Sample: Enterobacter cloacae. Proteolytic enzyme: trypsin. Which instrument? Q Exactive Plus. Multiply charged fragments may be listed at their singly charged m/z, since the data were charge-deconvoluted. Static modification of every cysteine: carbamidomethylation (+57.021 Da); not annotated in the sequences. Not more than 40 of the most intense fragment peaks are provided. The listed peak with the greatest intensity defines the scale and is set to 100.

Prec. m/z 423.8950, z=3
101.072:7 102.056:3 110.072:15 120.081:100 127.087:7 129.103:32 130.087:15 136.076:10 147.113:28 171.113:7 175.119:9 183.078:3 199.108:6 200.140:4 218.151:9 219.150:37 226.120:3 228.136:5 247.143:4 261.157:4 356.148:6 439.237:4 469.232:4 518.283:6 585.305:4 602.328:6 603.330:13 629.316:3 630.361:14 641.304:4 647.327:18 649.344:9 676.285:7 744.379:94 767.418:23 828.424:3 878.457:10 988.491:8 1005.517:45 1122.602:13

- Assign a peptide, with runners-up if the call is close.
  1. FVQQHGNQLAK [high, 99%]

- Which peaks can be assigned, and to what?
  101.07: immonium Q
110.07: immonium H
120.08: immonium F
129.10: y(1)-H2O
130.09: y(1)-NH3
147.11: y(1)
200.14: y(2)-H2O
218.15: y(2)
219.15: a(2)
228.14: int(VQ)
247.14: b(2)
630.36: y(6)
767.42: y(7)
878.46: y(8)-NH3
1122.60: y(10)